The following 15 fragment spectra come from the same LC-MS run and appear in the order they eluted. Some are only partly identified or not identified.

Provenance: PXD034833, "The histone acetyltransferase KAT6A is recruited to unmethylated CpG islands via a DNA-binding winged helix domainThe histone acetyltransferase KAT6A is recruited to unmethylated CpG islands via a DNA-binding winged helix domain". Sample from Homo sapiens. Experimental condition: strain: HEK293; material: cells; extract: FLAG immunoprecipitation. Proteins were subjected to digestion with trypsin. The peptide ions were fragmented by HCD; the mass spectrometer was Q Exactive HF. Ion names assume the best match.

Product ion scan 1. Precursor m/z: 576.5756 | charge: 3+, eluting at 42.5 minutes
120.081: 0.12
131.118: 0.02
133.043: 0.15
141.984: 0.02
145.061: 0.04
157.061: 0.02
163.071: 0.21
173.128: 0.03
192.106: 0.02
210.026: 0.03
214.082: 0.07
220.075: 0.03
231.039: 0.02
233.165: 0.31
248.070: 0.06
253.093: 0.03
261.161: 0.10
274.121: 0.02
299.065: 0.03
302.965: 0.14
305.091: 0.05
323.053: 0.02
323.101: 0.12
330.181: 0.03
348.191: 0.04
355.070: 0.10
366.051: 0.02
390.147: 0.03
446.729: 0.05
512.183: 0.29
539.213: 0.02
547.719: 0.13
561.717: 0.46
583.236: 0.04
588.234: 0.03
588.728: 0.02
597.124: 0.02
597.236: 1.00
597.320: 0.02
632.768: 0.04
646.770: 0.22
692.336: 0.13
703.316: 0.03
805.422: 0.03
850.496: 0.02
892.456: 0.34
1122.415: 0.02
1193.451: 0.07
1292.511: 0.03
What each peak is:
imm. C(cam): 133.043
y2-H2O: 145.061
y2: 163.071
int C(+57.02)S-CO: 220.075
int C(+57.02)S: 248.070
b2: 253.093
int IC(+57.02): 274.121
y3-H2O: 305.091
y3: 323.101
b6^2: 390.147
b8^2: 512.183
b9^2: 561.717
b10-H2O^2: 588.234
b10-NH3^2: 588.728
b10^2: 597.236
b11^2: 646.770
b12^2: 703.316
b9: 1122.415
b10: 1193.451
Top hit: HDC(+57.02)THQEDVAVIC(+57.02)SG, high, 99%
Protein match: CD5 antigen-like (CD5L, O43866)
Protein's organism: Homo sapiens
Residues whose order the peaks leave open: H1-D2, C3-Q6, E7-D8, S14-G15

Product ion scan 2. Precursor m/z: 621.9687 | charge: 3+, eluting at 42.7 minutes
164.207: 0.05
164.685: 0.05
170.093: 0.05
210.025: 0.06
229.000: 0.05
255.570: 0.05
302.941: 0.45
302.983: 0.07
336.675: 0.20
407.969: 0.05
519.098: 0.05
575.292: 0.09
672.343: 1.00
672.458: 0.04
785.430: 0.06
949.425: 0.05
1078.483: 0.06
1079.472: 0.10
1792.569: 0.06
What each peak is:
y6^2: 336.675
y5: 575.292
y6: 672.343
y7: 785.430
b8: 949.425
Top hit: NMKSISC(+57.02)QEIPGQQSR at M+1, fairly high, 90%
Protein match: Properdin (CFP, P27918)
Protein's organism: Homo sapiens
Residues whose order the peaks leave open: N1-Q8, G12-R16

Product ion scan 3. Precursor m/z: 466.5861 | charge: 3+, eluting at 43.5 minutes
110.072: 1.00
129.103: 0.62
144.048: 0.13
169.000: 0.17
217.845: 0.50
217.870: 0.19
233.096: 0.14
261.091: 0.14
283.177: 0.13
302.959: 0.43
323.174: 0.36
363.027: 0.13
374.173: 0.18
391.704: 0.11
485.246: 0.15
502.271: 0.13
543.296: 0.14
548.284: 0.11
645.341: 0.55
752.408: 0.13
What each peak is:
imm. H: 110.072
int ME-CO: 233.096
int ME: 261.091
int PGK: 283.177
y6^2: 323.174
int MEI: 374.173
y7^2: 391.704
b4-NH3: 485.246
b4: 502.271
y5: 548.284
y6: 645.341
b6: 752.408
Top hit: KMEILHPGKC(+57.02)LA at M+1, fairly high, 90%
Protein match: Complement component C6 (C6, P13671)
Protein's organism: Homo sapiens
Residues whose order the peaks leave open: K1-I4, G8-A12

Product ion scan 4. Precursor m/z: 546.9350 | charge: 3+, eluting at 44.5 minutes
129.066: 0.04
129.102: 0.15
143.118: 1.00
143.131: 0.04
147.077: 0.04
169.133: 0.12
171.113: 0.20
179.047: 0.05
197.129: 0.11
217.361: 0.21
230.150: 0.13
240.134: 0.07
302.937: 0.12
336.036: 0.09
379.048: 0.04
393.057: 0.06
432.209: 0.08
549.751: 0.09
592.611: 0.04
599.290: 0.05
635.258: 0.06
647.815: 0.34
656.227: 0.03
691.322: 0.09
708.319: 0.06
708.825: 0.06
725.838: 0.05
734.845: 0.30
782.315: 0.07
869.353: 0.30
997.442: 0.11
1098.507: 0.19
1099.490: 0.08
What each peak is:
y1-H2O: 129.102
y11^2: 647.815
y12^2: 691.322
Top hit: QQSDFPKETFEGPK at M+1, low, 55% or another sequence or form, low, 45%

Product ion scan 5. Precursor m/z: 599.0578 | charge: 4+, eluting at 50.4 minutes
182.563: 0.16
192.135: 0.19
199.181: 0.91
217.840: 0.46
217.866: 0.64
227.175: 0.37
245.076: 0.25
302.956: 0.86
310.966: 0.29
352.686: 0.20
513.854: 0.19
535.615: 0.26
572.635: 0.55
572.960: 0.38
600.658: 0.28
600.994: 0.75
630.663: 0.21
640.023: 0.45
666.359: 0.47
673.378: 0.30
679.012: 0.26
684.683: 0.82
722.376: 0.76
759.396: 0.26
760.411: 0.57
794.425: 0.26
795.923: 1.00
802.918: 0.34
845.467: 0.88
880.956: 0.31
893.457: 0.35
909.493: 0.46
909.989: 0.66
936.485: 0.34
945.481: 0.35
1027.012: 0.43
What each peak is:
y5: 673.378
y6: 760.411
y13^2: 795.923
y14^2: 845.467
y15^2: 909.493
y15^2 iso1: 909.989
Top hit: SGSDEVQVGQQRTFISPIKC(+57.02)R at M+1, fairly high, 90%
Protein match: Complement C3 (C3, P01024)
Protein's organism: Homo sapiens
Residues whose order the peaks leave open: S1-V6, G9-I15, P17-R21

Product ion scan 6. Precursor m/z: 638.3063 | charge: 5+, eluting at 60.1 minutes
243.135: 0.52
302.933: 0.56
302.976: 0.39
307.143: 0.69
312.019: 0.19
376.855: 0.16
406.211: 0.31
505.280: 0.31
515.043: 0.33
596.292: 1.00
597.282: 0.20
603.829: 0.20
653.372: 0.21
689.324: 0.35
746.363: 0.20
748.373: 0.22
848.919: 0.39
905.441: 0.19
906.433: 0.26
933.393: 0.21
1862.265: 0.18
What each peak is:
b2: 243.135
y2: 307.143
y3: 406.211
y4: 505.280
y10^2: 596.292
b11^2: 603.829
b12^2: 653.372
y11^2: 689.324
y12^2: 746.363
y6: 748.373
b16^2: 905.441
Top hit: LEVLHKGVWGSVC(+57.02)DDNWGEKEDQVVC(+57.02)K at M+1, fairly high, 90%
Protein match: CD5 antigen-like (CD5L, O43866)
Protein's organism: Homo sapiens
Residues whose order the peaks leave open: L1-E2, V3-S11, C13-D15, G18-E21, D22-Q23, C26-K27

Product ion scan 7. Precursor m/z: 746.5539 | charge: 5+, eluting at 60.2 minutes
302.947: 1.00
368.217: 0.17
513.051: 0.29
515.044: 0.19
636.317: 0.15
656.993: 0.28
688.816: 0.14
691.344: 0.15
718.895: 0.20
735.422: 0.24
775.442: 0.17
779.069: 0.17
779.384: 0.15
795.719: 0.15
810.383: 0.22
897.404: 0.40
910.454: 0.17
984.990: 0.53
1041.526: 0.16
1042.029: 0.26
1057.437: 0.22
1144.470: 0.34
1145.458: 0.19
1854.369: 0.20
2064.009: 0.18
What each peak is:
b6^2: 368.217
y5: 636.317
b18^3: 656.993
b13^2: 718.895
b6: 735.422
b14^2: 775.442
y7: 810.383
y8: 897.404
b18^2: 984.990
b19^2: 1041.526
b19^2 iso1: 1042.029
y9: 1057.437
y10: 1144.470
y20^2: 1145.458
b19-H2O: 2064.009
Top hit: HRSLLQPNKFGGTIC(+57.02)SGDIWDQASC(+57.02)SSSTTC(+57.02)VR at M+3, fairly high, 90%
Protein match: Complement component C8 alpha chain (C8A, P07357)
Protein's organism: Homo sapiens
Residues whose order the peaks leave open: H1-Q6, P7-T13, C15-D18, W20-A23, T29-R33

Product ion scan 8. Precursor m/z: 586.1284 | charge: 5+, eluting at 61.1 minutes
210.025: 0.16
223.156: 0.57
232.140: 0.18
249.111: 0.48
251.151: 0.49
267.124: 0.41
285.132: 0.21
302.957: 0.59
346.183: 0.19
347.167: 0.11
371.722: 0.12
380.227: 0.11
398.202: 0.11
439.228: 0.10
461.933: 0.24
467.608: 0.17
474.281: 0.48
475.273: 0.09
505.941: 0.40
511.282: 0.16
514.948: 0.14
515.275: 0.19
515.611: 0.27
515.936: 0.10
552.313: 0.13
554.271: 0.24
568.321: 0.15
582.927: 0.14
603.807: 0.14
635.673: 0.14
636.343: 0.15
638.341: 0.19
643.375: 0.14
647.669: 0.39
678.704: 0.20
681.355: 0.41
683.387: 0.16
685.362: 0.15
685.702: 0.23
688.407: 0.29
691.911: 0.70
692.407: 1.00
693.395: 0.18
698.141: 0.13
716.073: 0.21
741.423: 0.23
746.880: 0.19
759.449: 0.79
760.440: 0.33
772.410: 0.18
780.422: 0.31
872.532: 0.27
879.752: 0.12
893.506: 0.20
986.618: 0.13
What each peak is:
a2: 223.156
y2: 232.140
b2: 251.151
y3: 346.183
y7^2: 380.227
int PTAQ: 398.202
b4: 439.228
b13^3: 461.933
y4: 474.281
y14^3: 514.948
b14^3: 515.275
b14^3 iso1: 515.611
b5: 552.313
y18^3: 635.673
y12^2: 643.375
b18^3: 647.669
b6: 681.355
b13-H2O^2: 683.387
b19^3: 685.362
b19^3 iso1: 685.702
y6: 688.407
y13^2: 691.911
y13^2 iso1: 692.407
y20^3: 716.073
y7-H2O: 741.423
y7: 759.449
b14^2: 772.410
b7: 780.422
y8: 872.532
b8: 893.506
Top hit: HITSLEVIKAGPHC(+57.02)PTAQLIATLKNGR at M+1, high, 99%
Residues whose order the peaks leave open: H1-I2, T3-S4, A10-H13, T16-Q18, T22-L23, G26-R27

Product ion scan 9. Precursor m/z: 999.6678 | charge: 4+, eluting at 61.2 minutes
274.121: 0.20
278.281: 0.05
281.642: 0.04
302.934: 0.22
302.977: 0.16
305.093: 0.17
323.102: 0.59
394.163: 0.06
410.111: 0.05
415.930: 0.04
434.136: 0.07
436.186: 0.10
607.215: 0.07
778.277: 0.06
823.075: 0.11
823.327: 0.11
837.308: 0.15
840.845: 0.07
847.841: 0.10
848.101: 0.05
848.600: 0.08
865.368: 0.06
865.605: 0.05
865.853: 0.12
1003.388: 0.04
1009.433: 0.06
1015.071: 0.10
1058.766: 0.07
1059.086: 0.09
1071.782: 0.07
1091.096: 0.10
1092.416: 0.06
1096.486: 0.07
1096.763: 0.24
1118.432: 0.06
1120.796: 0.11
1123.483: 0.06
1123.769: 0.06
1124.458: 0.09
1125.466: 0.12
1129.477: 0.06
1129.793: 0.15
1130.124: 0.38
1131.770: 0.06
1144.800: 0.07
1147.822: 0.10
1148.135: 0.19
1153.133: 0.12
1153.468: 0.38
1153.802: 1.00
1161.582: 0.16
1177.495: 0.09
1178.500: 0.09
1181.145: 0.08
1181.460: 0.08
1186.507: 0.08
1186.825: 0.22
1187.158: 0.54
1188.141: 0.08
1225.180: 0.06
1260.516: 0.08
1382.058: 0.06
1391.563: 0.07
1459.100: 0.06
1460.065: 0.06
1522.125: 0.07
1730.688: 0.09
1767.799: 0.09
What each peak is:
b3: 305.093
y3: 323.102
b4: 434.136
y4: 436.186
b7: 778.277
b14^2: 865.368
b9-NH3: 1003.388
b25^3: 1058.766
y19-NH3^2: 1124.458
b18-NH3^2: 1125.466
b27^3: 1130.124
b28^3: 1153.802
b29^3: 1186.825
b29^3 iso1: 1187.158
b22-NH3^2: 1382.058
b23^2: 1459.100
Top hit: C(+57.02)SGEEQSLEQC(+57.02)QHRFWGFHDC(+57.02)THQEDVAVIC(+57.02)SG at M+2, fairly high, 85% or another sequence or form, very low, 15%
Protein match: CD5 antigen-like (CD5L, O43866)
Protein's organism: Homo sapiens
Residues whose order the peaks leave open: C1-G3, E5-S7, L8-R14, F15-H23, Q24-E25, D26-V27, C31-G33

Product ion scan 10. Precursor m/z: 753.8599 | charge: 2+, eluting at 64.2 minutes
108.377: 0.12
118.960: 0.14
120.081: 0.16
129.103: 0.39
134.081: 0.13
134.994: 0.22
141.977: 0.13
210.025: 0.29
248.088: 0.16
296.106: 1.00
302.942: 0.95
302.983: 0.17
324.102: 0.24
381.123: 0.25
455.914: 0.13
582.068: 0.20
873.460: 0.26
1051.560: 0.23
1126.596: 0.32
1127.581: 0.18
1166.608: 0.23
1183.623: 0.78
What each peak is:
y2: 248.088
a2: 296.106
b2: 324.102
b3: 381.123
y7: 873.460
y10: 1126.596
y11: 1183.623
Top hit: C(+57.02)YGPGVGRIWLDN, medium, 80% or another sequence or form, very low, 20%

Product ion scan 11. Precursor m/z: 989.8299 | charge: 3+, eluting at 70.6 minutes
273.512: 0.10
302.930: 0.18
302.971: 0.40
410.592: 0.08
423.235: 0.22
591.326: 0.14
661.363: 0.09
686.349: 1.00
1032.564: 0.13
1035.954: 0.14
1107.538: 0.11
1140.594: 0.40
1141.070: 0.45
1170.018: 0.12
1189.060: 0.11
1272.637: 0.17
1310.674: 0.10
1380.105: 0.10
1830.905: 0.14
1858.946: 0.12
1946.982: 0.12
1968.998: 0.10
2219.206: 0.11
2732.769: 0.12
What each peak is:
y4: 423.235
y6: 591.326
b6: 686.349
y10: 1107.538
b16: 1858.946
Top hit: RVDTVDPPYPRSIAQYWLGC(+57.02)PAPGHL at M+2, very low, 35% or RVDTVDPPYPRSIAQ(+0.98)YWLGC(+57.02)PAPGHL at M+1, very low, 25% or another sequence or form, low, 40%

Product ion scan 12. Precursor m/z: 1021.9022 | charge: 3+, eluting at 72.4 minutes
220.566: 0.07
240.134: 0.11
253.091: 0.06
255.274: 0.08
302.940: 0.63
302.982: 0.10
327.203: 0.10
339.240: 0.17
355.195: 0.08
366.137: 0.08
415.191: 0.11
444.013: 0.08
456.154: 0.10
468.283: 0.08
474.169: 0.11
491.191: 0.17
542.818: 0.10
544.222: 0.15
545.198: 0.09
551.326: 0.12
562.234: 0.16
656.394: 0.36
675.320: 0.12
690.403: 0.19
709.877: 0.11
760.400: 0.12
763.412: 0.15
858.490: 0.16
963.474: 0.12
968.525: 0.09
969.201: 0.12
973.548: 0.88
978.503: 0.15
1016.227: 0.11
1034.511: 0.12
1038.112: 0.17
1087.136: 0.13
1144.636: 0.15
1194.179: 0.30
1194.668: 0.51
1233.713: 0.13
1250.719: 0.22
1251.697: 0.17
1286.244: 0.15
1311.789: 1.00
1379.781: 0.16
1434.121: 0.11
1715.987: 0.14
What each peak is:
int KPT: 327.203
int PLK: 339.240
b5-NH3: 474.169
b5: 491.191
y9-NH3^2: 542.818
b6-H2O: 544.222
b6-NH3: 545.198
y9^2: 551.326
b6: 562.234
y11^2: 656.394
b7: 675.320
y15^2: 858.490
y8: 973.548
y19^2: 1087.136
y20^2: 1144.636
y21^2: 1194.179
y22^2: 1250.719
y23^2: 1286.244
y11: 1311.789
y15: 1715.987
Top hit: SASNMAIVDVKMVSGFIPLKPTVKMLER at M+2, fairly high, 90%
Protein match: Alpha-2-macroglobulin (A2M, P01023)
Protein's organism: Homo sapiens
Residues whose order the peaks leave open: S1-M5, V10-V13, S14-I17, P18-L19, P21-R28

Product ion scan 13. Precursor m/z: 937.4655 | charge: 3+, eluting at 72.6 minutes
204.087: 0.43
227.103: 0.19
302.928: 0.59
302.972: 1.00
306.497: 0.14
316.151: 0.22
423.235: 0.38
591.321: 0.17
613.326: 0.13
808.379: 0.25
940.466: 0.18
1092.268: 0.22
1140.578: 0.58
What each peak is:
b3: 316.151
y4: 423.235
y6: 591.321
y8: 808.379
b10: 1140.578
Top hit: VDTVDPPYPRSIAQYWLGC(+57.02)PAPGHL at M+1, low, 60% or another sequence or form, low, 40%

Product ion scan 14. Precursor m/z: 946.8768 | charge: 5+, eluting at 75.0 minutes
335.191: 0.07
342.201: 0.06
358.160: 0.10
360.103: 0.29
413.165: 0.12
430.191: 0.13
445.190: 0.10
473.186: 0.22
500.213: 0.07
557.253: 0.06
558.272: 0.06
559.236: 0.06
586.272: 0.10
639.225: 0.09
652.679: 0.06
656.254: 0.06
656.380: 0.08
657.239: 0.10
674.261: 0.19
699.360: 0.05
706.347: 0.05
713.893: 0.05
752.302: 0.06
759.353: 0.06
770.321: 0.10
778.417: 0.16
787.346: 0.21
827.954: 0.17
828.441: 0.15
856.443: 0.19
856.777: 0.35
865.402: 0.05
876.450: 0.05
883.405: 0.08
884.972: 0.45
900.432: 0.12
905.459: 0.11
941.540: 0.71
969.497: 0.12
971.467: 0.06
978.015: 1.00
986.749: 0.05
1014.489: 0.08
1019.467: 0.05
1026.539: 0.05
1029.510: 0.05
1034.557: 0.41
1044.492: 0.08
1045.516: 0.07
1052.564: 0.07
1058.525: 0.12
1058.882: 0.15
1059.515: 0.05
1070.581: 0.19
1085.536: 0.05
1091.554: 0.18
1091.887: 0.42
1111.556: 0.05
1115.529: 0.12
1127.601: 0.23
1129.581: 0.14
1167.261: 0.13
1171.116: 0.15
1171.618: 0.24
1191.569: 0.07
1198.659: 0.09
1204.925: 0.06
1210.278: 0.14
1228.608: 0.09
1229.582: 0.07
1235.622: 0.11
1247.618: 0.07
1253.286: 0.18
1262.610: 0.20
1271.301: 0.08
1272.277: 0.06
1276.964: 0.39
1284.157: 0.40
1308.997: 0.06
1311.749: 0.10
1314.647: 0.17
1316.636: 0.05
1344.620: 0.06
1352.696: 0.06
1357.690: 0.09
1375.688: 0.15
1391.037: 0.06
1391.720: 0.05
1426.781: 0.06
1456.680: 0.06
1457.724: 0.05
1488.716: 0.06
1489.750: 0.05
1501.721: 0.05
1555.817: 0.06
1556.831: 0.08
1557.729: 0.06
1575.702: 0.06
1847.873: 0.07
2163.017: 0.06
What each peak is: nothing assigned
Top hit: unassigned

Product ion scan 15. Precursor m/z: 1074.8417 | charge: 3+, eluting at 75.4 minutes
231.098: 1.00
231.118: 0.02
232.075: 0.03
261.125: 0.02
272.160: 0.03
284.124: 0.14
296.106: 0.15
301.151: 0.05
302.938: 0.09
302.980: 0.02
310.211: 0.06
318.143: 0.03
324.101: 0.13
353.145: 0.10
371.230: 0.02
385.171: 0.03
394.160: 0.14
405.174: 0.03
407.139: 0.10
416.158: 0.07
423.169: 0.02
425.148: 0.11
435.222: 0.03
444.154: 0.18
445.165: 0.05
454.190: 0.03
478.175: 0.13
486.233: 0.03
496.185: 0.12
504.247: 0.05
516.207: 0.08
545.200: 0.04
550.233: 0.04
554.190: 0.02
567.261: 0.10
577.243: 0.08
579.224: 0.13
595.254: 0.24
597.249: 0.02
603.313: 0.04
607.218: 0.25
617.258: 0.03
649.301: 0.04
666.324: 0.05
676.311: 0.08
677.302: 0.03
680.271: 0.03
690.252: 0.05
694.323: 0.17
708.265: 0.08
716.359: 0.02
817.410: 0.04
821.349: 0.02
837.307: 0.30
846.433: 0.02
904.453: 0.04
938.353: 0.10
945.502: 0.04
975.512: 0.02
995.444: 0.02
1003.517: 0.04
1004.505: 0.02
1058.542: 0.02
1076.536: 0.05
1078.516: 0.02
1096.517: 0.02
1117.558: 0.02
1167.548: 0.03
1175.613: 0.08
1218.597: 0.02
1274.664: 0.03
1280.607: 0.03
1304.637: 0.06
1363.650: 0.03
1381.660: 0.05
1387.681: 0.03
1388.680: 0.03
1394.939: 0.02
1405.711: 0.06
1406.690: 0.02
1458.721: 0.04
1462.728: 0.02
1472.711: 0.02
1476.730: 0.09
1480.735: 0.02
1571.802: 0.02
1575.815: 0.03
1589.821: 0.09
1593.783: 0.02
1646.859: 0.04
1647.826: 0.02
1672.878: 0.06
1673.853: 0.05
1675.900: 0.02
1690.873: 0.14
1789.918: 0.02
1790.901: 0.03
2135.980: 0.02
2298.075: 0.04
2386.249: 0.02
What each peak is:
y2: 231.098
int AC(+57.02): 232.075
int YP: 261.125
int TAV: 272.160
int PDA: 284.124
a2: 296.106
int VPL: 310.211
b2: 324.101
int TAVV: 371.230
int TPDA: 385.171
y3: 394.160
b3-H2O: 407.139
b3: 425.148
int YTAV: 435.222
int PDAC(+57.02): 444.154
b4-H2O: 478.175
b4: 496.185
y4: 554.190
a5: 567.261
b5-H2O: 577.243
b5: 595.254
y5-H2O: 607.218
a6: 666.324
b6-H2O: 676.311
b6: 694.323
y7: 837.307
b8: 904.453
y8: 938.353
b9: 1003.517
Top hit: C(+57.02)YTAVVPLVYGGETKMVETALTPDAC(+57.02)YPD at M+2, fairly high, 90%
Protein match: Immunoglobulin J chain (JCHAIN, P01591)
Protein's organism: Homo sapiens
Residues whose order the peaks leave open: C1-Y2, P7-L8, Y10-L21, P23-A25, P28-D29